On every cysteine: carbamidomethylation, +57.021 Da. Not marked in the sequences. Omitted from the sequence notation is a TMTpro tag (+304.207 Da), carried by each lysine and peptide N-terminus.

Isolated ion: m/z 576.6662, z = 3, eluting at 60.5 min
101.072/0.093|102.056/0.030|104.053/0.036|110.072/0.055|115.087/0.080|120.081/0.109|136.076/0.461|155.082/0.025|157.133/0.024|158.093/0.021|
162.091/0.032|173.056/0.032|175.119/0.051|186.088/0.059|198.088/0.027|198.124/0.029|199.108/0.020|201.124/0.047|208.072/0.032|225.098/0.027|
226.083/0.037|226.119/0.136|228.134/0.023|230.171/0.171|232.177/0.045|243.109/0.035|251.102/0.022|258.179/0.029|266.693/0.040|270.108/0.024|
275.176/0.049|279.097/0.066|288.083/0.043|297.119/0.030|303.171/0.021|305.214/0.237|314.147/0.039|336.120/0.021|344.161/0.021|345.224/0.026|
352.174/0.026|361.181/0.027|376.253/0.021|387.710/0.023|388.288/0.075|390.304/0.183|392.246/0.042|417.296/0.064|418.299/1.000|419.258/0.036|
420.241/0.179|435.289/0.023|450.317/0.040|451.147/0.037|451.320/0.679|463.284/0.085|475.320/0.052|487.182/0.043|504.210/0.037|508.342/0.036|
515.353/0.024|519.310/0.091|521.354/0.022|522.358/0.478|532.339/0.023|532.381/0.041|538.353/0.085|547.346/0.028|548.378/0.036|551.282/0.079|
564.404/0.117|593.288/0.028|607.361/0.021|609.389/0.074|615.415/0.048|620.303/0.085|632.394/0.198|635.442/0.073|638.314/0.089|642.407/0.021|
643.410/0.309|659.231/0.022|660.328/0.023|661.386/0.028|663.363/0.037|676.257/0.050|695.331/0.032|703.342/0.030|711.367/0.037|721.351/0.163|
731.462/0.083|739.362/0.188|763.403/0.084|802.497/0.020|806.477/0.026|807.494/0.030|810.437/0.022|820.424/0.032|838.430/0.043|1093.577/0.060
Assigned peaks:
y1	451.32
y2	522.36
y3	635.44
y5	807.49
b1	418.30
b2	515.35
b3	643.41
b4	806.48
a1	390.30
a3	615.42
internal DG	173.06
internal PQ-28	198.12
internal PQ	226.12
internal YD-28	251.10
internal YD	279.10
internal DGD	288.08
internal YDG	336.12
internal YDGD	451.15
internal PQYD	504.21
internal PQYDGD	676.26
imm Q	101.07
imm Y	136.08
cleaved tag	305.21
Candidates, best first:
1. LPQYDGDLAK, probability 99%
Mods: only the fixed ones; Formula: C66[13C]14H128N14[15N]4O23; Theoretical neutral mass: 1726.9751 Da; Precursor mass error: +1.0 ppm; Bonds covered: 8 of 9; Neutral mass: 1726.977 Da; Residues the ladder does not order: G6-D7

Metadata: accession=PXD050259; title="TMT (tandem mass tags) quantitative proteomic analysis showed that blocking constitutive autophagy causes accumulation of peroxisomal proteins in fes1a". The sample is from Arabidopsis thaliana. Sample details: material: seedlings; medium: MS solid medium. The proteins underwent trypsin digestion. How were the spectra acquired? On Q Exactive HF, using HCD.